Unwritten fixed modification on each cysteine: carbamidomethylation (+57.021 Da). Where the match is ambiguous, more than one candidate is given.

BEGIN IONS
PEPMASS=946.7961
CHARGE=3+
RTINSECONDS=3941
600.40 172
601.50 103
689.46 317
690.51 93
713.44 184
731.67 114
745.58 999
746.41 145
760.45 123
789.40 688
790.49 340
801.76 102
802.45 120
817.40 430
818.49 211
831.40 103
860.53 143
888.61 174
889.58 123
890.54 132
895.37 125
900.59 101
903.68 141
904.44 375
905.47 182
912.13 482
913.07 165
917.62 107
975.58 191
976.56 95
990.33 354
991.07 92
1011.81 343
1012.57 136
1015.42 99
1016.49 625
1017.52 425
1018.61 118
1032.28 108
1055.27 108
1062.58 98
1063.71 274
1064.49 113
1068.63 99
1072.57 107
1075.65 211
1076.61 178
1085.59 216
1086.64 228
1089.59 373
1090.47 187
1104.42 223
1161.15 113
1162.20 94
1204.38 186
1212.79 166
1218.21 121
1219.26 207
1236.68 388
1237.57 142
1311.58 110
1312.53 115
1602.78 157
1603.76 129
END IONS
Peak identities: 745.58 [b13(2+)], 1016.49 [b9], 912.13 [y17(2+)], 817.40 [y8], 1017.52 [b9 isotope], 1236.68 [y12], 904.44 [y9], 1089.59 [y11], 990.33 [y18(2+)], 1011.81 [b18(2+)], 689.46 [y6], 1063.71 [y19(2+)], 1104.42 [b21(2+)], 818.49 [y8 isotope], 1075.65 [b20(2+)], 1090.47 [y11 isotope], 713.44 [b7], 905.47 [y9 isotope], 600.40 [b6], 1212.79 [y22(2+)], 1602.78 [b14], 860.53 [b8], 1237.57 [y12 isotope], 1603.76 [b14 isotope], 760.45 [y7], 1218.21 [b23(2+)], 1161.15 [b22(2+)], 1311.58 [b24(2+)], 1072.57 [y11-NH3], 690.51 [y6 isotope]
Leading candidate: (+26)-AGPYGQIFRPDNFIFGQSGAGNNWAK 80%

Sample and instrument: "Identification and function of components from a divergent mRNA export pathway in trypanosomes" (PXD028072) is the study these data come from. The analysed material came from Trypanosoma cruzi Dm28c. Sample conditions: strain: Dm28c; treatment: pull-down bait TcSub2. The peptides come from proteins digested with trypsin. MS/MS acquired on LTQ Orbitrap XL ETD. Fragment masses are of low resolution, good to about 0.5 m/z.